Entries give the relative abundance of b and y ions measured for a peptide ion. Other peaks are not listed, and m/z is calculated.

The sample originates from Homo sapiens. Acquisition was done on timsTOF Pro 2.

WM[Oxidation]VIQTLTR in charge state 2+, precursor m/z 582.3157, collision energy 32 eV
433.190	66	b3
490.298	77	y4
618.357	72	y5
731.441	100	y6
830.509	82	y7
888.465	56	b7
977.545	46	y8
989.512	55	b8

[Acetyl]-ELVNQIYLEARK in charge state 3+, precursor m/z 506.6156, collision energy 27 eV
446.766	76	y7(2+)
503.294	100	y4
617.351	46	y10(2+)
626.314	55	b5
739.398	37	b6
779.441	74	y6
892.525	33	y7

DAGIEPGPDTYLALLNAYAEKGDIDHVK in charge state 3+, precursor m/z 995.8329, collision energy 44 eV
244.093	83	b3
357.177	27	b4
383.240	23	y3
456.251	29	y8(2+)
486.219	100	b5
583.272	25	b6
611.351	19	y5
637.822	33	y11(2+)
640.294	38	b7
726.378	16	y6
730.362	22	y13(2+)
783.400	33	y7
1067.563	27	y19(2+)
1111.574	13	y10
1173.602	27	y21(2+)
1202.113	22	y22(2+)
1250.640	57	y23(2+)
1315.161	24	y24(2+)
1459.718	12	y13

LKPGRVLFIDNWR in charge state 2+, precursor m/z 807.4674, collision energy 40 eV
242.186	51	b2
651.430	75	b6
850.421	51	y6
963.505	100	y7
1062.573	30	y8
1275.696	46	y10
1372.748	43	y11

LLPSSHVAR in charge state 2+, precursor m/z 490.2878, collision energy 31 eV
227.175	42	b2
345.224	67	y3
482.283	51	y4
569.315	29	y5
656.347	94	y6
753.400	100	y7
805.457	23	b8
866.484	59	y8

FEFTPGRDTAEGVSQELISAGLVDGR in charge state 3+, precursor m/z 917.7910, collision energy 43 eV
232.140	43	y2
277.118	60	b2
347.167	40	y3
387.709	41	y8(2+)
444.251	66	y9(2+)
446.236	57	y4
525.234	31	b4
526.246	49	b9(2+)
559.320	31	y5
565.314	58	y11(2+)
616.341	83	y6
622.287	33	b5
654.796	73	b12(2+)
687.378	40	y7
704.331	88	b13(2+)
774.410	63	y8
811.876	69	b15(2+)
815.426	56	y16(2+)
876.397	32	b16(2+)
887.495	100	y9
932.939	16	b17(2+)
950.437	21	b8
989.481	34	b18(2+)
1000.579	42	y10
1032.997	29	b19(2+)
1114.069	45	y22(2+)
1122.521	39	b10
1129.621	24	y11
1164.593	44	y23(2+)
1251.564	40	b11
1308.585	28	b12
1344.712	46	y13
1407.654	39	b13
1494.686	24	b14

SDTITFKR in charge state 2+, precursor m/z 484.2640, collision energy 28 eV
304.114	76	b3
450.282	59	y3
551.330	100	y4
664.414	55	y5
665.314	77	b6
765.462	57	y6
880.489	51	y7

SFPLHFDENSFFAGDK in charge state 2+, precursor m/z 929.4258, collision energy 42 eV
235.108	67	b2
319.161	54	y3
390.198	51	y4
445.245	48	b4
537.267	44	y5
582.303	100	b5
684.335	36	y6
729.372	36	b6
771.367	73	y7
885.410	49	y8
1014.453	32	y9
1087.484	32	b9
1129.480	25	y10
1276.548	41	y11
1321.585	33	b11
1413.607	23	y12
1468.653	23	b12

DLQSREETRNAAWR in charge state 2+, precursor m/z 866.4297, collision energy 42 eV
617.315	51	y5
729.353	46	b6
858.395	100	b7
1003.507	32	y8
1115.544	42	b9
1132.549	52	y9